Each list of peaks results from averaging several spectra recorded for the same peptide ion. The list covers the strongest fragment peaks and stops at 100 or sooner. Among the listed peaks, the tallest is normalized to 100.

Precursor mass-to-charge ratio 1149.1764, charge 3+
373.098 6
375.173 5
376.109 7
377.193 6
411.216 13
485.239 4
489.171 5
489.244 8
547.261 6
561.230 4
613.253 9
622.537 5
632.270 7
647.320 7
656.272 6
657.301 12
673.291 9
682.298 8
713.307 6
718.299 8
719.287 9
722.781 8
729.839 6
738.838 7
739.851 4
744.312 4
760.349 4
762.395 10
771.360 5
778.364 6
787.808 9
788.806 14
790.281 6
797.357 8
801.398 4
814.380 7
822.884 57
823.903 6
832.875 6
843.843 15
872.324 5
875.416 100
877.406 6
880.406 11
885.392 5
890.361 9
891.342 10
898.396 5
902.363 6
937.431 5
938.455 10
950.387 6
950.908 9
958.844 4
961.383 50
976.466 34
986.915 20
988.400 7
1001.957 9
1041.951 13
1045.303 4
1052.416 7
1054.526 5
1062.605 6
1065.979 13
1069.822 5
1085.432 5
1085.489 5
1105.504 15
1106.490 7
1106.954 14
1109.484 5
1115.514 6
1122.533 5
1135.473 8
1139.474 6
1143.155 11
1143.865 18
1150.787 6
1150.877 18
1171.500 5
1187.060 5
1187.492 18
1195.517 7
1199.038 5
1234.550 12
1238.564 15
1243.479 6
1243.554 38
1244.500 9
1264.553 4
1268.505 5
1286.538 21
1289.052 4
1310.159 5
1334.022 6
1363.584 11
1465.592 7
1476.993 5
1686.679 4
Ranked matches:
* MAIDEASGDAPEGAEELDPALEEETPMEETIR (99%)
PTMs: none; Formula: C142H225N35O60S2; Calculated monoisotopic mass: 3444.5072 Da; Explained intensity: 45%; Backbone bonds with an ion: 16 of 31
Peak labels: internal PALE at 411.216 | internal EEET at 489.171 | b_6-H2O at 613.253 | y_5 at 647.320 | y_11-H2O++ at 673.291 | y_11++ at 682.298 | b_7 at 718.299 | y_12-H2O++ at 729.839 | y_12++ at 738.838 | y_6-H2O at 760.349 | y_6 at 778.364 | y_14-NH3++ at 814.380 | y_14++ at 822.884 | b_9-H2O at 872.324 | y_7 at 875.416 | y_15++ at 880.406 | b_9 at 890.361 | b_10 at 961.383 | y_8 at 976.466 | y_18++ at 1065.979 | y_9 at 1105.504 | y_9 isotope at 1106.490 | prec-H2O+++ at 1143.155 | b_12 at 1187.492 | y_10 at 1234.550 | b_13 at 1244.500 | y_11 at 1363.584 | b_17 at 1686.679

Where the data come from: Organism of origin: Zea mays. The technique used to fragment the peptides was CID.